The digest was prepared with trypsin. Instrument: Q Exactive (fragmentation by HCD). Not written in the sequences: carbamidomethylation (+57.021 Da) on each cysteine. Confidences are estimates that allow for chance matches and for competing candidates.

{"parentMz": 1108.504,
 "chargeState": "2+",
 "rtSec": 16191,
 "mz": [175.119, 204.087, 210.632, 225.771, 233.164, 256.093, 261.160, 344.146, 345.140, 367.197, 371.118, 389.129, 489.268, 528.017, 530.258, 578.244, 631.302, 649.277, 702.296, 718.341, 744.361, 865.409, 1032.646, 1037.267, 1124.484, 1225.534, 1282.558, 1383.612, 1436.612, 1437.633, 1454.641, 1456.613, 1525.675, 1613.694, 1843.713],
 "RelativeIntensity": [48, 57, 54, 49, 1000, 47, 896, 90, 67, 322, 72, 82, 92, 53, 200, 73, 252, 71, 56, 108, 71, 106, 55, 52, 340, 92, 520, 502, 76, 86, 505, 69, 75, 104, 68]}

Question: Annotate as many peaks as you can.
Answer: 367.197 [y3 +GYK], 530.258 [y4 +Y], 631.302 [y5 +T], 718.341 [y6 +S], 865.409 [y7 +F], 1124.484 [y10 +GSD], 1225.534 [y11 +T], 1282.558 [y12 +G], 1383.612 [y13 +T], 1454.641 [y14 +A], 1525.675 [y15 +A], 261.160 [b2 +FL], 489.268 [b4 +ID], 1436.612 [y14-H2O], 1437.633 [y14-NH3], 744.361 [b7-H2O], 233.164 [a2], 344.146 [IDD internal], 345.140 [DSAA internal], 389.129 [DDSA internal]

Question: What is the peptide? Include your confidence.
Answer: FLIDDSAATGTGSDFSTYGYK [high, 99%]

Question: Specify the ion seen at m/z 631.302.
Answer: m/z 631.302, ion y5, the last 5 residues (TYGYK), charge 1+.